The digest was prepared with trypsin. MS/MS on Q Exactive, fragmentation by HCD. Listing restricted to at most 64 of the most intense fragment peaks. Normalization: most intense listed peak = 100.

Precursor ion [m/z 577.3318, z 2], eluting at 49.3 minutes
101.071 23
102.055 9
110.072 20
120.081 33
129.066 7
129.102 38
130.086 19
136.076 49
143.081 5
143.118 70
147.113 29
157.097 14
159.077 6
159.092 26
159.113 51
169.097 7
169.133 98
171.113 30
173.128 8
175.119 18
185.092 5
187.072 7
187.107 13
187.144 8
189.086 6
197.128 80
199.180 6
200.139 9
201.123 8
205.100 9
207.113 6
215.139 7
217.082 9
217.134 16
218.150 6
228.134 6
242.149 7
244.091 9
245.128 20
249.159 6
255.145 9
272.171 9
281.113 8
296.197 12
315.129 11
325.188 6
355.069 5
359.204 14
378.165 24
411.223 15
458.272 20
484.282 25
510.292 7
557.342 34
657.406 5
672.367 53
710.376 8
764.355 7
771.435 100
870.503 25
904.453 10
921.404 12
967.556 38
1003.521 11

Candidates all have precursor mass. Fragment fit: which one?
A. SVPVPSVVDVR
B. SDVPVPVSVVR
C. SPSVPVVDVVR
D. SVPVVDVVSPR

Chosen: D (SVPVVDVVSPR).

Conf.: 0.99
Annotated peaks: a2 (159.113) | b2-H2O (169.097) | y1 (175.119) | b2 (187.107) | y2-NH3 (255.145) | y2 (272.171) | internal-VPV (296.197) | y3 (359.204) | internal-PVVD (411.223) | y4 (458.272) | y9²⁺ (484.282) | internal-PVVDV (510.292) | y5 (557.342) | y6 (672.367) | y7 (771.435) | y8 (870.503) | y9 (967.556)